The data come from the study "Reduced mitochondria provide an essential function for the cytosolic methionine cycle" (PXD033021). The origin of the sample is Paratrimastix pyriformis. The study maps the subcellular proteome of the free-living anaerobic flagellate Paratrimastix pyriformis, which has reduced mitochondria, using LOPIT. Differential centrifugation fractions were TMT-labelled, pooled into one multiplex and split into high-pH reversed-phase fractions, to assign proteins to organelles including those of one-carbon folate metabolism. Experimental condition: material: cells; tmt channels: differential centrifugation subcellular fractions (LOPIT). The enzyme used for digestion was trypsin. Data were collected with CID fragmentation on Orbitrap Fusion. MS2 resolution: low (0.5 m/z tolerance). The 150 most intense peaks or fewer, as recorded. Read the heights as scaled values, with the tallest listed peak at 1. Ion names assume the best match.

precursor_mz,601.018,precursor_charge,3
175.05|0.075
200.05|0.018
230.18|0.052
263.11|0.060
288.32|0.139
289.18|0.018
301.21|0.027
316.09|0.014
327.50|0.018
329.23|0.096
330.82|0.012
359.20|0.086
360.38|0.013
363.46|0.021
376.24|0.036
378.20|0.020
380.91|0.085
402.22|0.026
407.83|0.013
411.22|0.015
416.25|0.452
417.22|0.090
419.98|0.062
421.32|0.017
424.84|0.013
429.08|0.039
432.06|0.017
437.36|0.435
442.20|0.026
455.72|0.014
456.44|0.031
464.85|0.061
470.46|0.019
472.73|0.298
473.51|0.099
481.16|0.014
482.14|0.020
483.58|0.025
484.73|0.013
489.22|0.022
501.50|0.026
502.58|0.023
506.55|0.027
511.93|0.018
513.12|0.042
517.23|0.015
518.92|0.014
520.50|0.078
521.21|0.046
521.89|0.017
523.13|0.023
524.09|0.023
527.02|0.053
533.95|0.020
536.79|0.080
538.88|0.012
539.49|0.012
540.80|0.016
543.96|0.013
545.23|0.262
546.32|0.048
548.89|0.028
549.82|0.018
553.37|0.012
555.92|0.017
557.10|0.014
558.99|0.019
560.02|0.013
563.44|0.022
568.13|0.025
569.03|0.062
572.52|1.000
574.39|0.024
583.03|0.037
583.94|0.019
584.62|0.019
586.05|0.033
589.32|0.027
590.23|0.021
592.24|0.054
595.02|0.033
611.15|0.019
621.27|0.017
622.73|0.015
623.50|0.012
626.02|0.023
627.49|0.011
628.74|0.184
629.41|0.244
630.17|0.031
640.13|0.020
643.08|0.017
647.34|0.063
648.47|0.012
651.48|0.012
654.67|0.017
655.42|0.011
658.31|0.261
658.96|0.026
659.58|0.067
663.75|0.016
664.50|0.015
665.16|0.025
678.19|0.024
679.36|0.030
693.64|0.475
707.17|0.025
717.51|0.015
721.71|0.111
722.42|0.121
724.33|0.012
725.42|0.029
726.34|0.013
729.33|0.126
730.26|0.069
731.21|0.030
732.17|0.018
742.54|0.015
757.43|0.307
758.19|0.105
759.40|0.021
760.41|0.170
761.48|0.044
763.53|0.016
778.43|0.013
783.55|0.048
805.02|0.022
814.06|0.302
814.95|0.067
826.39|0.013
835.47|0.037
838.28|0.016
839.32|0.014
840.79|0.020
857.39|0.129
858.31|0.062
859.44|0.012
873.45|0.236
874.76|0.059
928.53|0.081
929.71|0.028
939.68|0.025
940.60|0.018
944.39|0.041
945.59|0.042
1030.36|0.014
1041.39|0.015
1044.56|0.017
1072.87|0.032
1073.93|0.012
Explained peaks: 572.52 -> b10^2, 693.64 -> b12^2, 416.25 -> y4, 437.36 -> b7^2, 757.43 -> b14^2, 814.06 -> b15^2, 472.73 -> b8^2, 545.23 -> y5, 658.31 -> y6, 873.45 -> b7, 628.74 -> b11^2, 760.41 -> b6, 857.39 -> y8, 729.33 -> y7, 721.71 -> b13^2, 417.22 -> y4 M+1, 359.20 -> y3, 380.91 -> b6^2, 928.53 -> y9, 536.79 -> b9^2, 175.05 -> y1, 730.26 -> y7 M+1, 647.34 -> b5, 858.31 -> y8 M+1, 546.32 -> y5 M+1, 521.21 -> y10^2, 761.48 -> b6 M+1, 929.71 -> y9 M+1, 489.22 -> b3, 360.38 -> y3 M+1, 648.47 -> b5 M+1
What it could be: {"[+229.1629]-TTGSALLAQALEGAIR": "99%"}
Mods: a TMT 6/10/11-plex tag on the N-terminus | Intensity explained: 61% | Taxon: Paratrimastix pyriformis | Observed mass: 1800.032 Da | Stretches of unproven order: T1-G3, S4-A5